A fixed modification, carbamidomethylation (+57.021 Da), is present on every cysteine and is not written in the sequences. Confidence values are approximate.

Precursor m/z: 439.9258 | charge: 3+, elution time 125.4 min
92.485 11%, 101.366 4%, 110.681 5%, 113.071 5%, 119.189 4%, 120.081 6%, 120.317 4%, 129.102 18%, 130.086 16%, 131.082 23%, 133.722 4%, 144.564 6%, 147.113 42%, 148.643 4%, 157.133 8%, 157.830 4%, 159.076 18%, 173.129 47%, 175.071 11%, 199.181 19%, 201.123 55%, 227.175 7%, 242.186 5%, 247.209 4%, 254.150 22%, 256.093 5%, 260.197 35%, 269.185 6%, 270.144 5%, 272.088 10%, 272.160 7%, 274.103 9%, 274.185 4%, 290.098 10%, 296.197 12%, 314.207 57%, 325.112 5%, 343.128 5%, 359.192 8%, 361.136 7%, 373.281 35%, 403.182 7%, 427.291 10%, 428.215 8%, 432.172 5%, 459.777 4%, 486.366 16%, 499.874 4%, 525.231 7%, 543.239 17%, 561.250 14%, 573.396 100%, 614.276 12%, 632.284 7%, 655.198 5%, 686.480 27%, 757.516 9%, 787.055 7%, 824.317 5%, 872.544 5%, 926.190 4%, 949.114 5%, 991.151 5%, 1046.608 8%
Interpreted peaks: [(147.113, "y(1)"), (260.197, "y(2)"), (373.281, "y(3)"), (486.366, "y(4)"), (573.396, "y(5)"), (686.480, "y(6)"), (757.516, "y(7)"), (872.544, "y(8)"), (1046.608, "y(10)"), (159.076, "b(2)"), (272.160, "b(3)"), (359.192, "b(4)"), (561.250, "b(6)"), (632.284, "b(7)"), (129.102, "y(1)-H2O"), (130.086, "y(1)-NH3"), (242.186, "y(2)-H2O"), (254.150, "b(3)-H2O"), (428.215, "b(5)-H2O"), (543.239, "b(6)-H2O"), (614.276, "b(7)-H2O"), (131.082, "a(2)"), (173.129, "internal SL-CO"), (175.071, "internal SS"), (199.181, "internal LL-CO"), (201.123, "internal SL"), (227.175, "internal LL"), (256.093, "internal SDA-H2O"), (272.088, "internal SSD-H2O"), (274.103, "internal SDA"), (290.098, "internal SSD"), (296.197, "internal LSL-H2O"), (314.207, "internal LSL"), (361.136, "internal SSDA"), (403.182, "internal LSSD"), (427.291, "internal LSLL")]
Hits:
1. ASLSSDALSLLIK | almost certain, 99%
Calculated mass: 1316.7551 Da
Precursor mass error: +0.3 ppm
Intensity explained: 83%
Bonds covered: 11 of 12
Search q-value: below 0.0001
Protein match: Lon protease homolog, mitochondrial (LONP1, A0A8P4G4S7)
Location: 743-755
Organism: Dicentrarchus labrax
Observed mass: 1316.756 Da
Order not fixed by the main ion series: A1-S2

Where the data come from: The sample originates from Dicentrarchus labrax. Protease used: trypsin. These spectra were measured on Q Exactive.